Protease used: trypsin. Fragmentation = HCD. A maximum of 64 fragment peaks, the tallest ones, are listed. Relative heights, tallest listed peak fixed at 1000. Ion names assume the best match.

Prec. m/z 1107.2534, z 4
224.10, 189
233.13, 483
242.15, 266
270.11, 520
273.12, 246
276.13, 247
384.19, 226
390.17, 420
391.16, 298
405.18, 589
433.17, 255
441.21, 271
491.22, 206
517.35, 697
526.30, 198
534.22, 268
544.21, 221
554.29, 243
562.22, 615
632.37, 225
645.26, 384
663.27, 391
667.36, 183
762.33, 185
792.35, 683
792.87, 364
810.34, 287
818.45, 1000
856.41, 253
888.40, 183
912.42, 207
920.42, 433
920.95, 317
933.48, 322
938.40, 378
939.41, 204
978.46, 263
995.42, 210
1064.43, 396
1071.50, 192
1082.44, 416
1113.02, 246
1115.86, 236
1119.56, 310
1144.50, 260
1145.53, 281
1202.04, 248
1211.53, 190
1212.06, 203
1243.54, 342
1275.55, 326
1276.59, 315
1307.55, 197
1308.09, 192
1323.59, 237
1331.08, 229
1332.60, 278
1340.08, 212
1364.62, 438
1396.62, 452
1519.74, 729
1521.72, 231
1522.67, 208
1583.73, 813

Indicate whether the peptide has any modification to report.
Yes, specifically oxidation on M21 and oxidation on M29.

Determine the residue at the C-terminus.
Lysine, K.

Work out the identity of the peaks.
517.35: y4
632.37: y5
818.45: y6
933.48: y7
1119.56: y8
1323.59: y10
1583.73: y12
856.41: y13^2
1144.50: y17^2
1202.04: y18^2
1275.55: y19^2
270.11: b3
433.17: b4
562.22: b5
663.27: b6
810.34: b7
938.40: b8
995.42: b9
1082.44: b10
1522.67: b15
1519.74: y12-CH4SO
1331.08: y20-NH3^2
544.21: b5-H2O
645.26: b6-H2O
1064.43: b10-H2O
405.18: a4
534.22: a5
242.15: LQ internal
273.12: QGS internal
276.13: FQ internal
384.19: PASQ internal
390.17: PYE internal
391.16: QFD internal
441.21: PASQG internal
554.29: PASQGI internal

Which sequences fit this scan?
DGPYETFQGSPASQGILQFDM(ox)WDQKPYGM(ox)WDWDTLRK
Confidence in the match: high

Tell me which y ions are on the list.
y4, y5, y6, y7, y8, y10, y12, y13, y17, y18 and y19.

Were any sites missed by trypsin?
The missed-cleavage count is 1, with no cut after R36.

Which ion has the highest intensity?
You are looking at y6 at m/z 818.45, which corresponds to the last 6 residues (WDTLRK), charge 1+.

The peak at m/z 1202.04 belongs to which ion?
The signal at m/z 1202.04 corresponds to y18^2, namely the last 18 residues (DMWDQKPYGMWDWDTLRK), charge 2+.